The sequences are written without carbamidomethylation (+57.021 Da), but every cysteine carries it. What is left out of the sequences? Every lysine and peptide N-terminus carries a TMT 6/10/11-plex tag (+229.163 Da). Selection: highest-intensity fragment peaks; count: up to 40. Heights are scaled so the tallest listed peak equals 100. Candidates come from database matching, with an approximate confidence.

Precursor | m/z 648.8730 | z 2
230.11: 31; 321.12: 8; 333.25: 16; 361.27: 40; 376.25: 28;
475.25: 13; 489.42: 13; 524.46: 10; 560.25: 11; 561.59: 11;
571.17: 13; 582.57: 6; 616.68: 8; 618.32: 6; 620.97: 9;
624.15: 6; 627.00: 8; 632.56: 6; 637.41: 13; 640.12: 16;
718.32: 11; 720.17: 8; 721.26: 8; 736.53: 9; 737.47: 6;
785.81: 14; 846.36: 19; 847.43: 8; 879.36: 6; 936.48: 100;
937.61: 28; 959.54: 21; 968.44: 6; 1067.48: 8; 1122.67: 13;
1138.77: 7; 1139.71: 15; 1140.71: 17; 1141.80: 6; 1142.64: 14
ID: MPLFQIYR
Estimated probability: 99%
Formula: C59[13C]4H98N13[15N]O13S
Mass error: +4.0 ppm
Matched intensity: 49%
Bond coverage: 6 of 7
Taxon: Homo sapiens
Identified fragments: {"936.48": "y7", "361.27": "b1", "571.17": "b3", "718.32": "b4", "846.36": "b5", "959.54": "b6", "1122.67": "b7", "321.12": "y2-NH3", "333.25": "a1", "640.12": "parent-H2O 2+", "847.43": "b5 M+1", "937.61": "y7 M+1"}

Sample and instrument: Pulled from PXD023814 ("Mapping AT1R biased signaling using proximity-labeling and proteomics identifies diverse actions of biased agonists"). Source organism: Homo sapiens. Sample conditions: material: cells (streptavidin-enriched proximity-labeled proteins); genotype: doxycycline-inducible AT1R-APEX overexpression; extract: biotin-streptavidin enrichment; method: TMT multiplexed labeling, Orbitrap. Proteolysis: trypsin. MS/MS fragmentation: CID. The fragment scans are low resolution (about ±0.5 m/z).